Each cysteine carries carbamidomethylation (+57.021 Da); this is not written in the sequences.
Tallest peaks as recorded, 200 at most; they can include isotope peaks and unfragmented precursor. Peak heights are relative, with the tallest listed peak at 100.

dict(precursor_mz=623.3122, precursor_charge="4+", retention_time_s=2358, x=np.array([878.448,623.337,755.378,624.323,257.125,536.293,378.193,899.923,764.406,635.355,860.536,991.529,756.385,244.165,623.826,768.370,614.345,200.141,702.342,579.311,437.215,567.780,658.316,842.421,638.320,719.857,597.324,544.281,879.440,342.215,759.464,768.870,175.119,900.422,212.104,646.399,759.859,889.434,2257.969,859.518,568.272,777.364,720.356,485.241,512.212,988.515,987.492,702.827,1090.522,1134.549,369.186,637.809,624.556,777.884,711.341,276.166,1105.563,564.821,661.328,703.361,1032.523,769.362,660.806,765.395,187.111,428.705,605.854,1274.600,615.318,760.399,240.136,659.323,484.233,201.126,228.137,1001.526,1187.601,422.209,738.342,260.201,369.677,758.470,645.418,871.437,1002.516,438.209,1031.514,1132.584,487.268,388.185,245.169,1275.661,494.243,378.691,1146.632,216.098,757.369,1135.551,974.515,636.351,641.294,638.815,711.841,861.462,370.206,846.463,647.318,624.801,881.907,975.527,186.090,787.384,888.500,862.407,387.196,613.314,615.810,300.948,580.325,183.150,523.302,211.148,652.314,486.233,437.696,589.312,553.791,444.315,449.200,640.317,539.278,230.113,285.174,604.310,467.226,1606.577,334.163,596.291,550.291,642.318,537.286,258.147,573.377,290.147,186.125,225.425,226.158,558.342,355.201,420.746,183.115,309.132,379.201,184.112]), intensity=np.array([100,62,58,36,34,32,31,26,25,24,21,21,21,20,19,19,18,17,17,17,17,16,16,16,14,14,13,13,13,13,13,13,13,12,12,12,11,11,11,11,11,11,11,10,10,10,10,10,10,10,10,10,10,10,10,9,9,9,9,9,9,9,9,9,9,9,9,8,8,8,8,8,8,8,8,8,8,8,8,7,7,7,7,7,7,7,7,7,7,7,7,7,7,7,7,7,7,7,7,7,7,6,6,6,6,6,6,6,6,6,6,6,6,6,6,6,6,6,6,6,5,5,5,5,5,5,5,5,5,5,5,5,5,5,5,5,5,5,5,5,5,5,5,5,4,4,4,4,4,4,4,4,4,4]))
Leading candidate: NGGGHINHSIFWTNLSPNGGGEPK
Confidence: fairly high
Modified residues: none
Molecular formula: C109H160N34O34
Matched intensity: 27%
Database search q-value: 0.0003
Protein: Superoxide dismutase [Mn], mitochondrial (SOD2, P04179)
Protein positions: 91-114
Organism: Homo sapiens
Measured neutral mass: 2489.220 Da
Termini: one end was not made by the enzyme
Order not shown by the fragments: N1-I6, N7-S9, P23-K24
Peak assignments: y3^2 187.11 | y2-H2O 226.16 | y2 244.17 | y2 13C 245.17 | int. GGGH 309.13 | y3-H2O 355.20 | y8-H2O^2 369.19 | y8-NH3^2 369.68 | y8^2 378.19 | y8^2 13C 378.69 | b9-H2O^2 428.71 | b9^2 437.70 | b10-H2O^2 485.24 | b10^2 494.24 | int. PNGGGE 512.21 | y6 544.28 | b11^2 567.78 | y7-H2O 640.32 | y7-NH3 641.29 | y18^3 652.31 | y7 658.32 | y7 13C 659.32 | b12^2 660.81 | b13-H2O^2 702.34 | b13-NH3^2 702.83 | b13^2 711.34 | b13^2 13C 711.84 | y8-NH3 738.34 | y8 755.38 | y8 13C 756.39 | b14-NH3^2 759.86 | b14^2 768.37 | b14^2 13C 768.87 | b8-H2O 769.36 | y9 842.42 | b10 987.49 | b11 1134.55 | b11 13C 1135.55

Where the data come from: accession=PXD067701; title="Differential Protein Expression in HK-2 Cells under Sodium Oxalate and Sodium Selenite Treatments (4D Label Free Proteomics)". Sampled organism(s): Homo sapiens. For digestion, trypsin was used. Mass spectrometer Q Exactive, fragmentation HCD.